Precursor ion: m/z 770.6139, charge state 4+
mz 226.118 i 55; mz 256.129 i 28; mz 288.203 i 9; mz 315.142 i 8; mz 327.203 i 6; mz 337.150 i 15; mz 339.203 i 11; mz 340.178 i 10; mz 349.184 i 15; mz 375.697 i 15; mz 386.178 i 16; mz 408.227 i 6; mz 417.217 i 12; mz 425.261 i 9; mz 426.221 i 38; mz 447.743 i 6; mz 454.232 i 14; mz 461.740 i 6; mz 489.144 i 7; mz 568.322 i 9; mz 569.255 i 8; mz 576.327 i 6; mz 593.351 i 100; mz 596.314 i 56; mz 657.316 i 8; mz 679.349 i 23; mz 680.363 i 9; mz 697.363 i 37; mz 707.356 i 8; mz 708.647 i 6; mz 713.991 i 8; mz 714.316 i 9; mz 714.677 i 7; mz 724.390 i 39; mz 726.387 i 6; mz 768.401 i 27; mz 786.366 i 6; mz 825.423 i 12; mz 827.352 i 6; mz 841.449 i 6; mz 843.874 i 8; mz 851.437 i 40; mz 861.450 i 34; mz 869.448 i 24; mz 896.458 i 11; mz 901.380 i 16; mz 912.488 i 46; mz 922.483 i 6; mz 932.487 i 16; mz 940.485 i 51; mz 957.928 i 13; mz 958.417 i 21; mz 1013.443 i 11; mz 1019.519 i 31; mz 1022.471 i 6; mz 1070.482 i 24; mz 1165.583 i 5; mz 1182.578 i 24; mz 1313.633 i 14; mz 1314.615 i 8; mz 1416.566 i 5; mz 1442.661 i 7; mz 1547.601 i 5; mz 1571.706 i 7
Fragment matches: y2 +LR = 288.203 | y3 +H = 425.261 | y5 +PA = 593.351 | y6 +M = 724.390 | y7 +H = 861.450 | y8 +A = 932.487 | y9 +S = 1019.519 | y10 +Y = 1182.578 | y11 +M = 1313.633 | y11^2+ = 657.316 | y12 +E = 1442.661 | y13 +E = 1571.706 | y13^2+ = 786.366 | y14^2+ +D = 843.874 | y15^2+ +D = 901.380 | y16^2+ +L = 957.928 | y18^2+ +PQ = 1070.482 | y18^3+ = 713.991 | b2 +[Carbamyl]-DR = 315.142 | b3 +A = 386.178 | b5 +PL = 596.314 | b6 +T = 697.363 | b6^2+ = 349.184 | b7 +A = 768.401 | b8 +T = 869.448 | b9 +A = 940.485 | y5-17 = 576.327 | y17-17^2+ = 1013.443 | b6-18 = 679.349 | b6-18^2+ = 340.178 | b7-18^2+ = 375.697 | b8-18 = 851.437 | b8-18^2+ = 426.221 | b9-18^2+ = 461.740 | a5 = 568.322 | a8 = 841.449 | a9 = 912.488 | int PQ = 226.118 | int PQL = 339.203 | int PQLD = 454.232 | int DDEE = 489.144 | int PQLDD = 569.255
Top hit: [Carbamyl]-DRAPLTATAPQLDDEEMYSAHMPAHLR
Match confidence: firm
Not ruled out: none
Modifications: carbamylation on the N-terminus | Formula: C130H203N39O44S2 | Calculated mass: 3078.4288 Da | Precursor error: -0.7 ppm | Intensity explained: 82% | Protein's organism: Homo sapiens | Order not fixed by the main ion series: D1-R2, P4-L5, P10-Q11, P23-A24, L26-R27

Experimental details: The sample was taken from Homo sapiens. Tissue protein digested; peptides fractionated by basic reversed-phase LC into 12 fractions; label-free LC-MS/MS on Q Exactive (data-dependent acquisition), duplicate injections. The fragments were produced by HCD.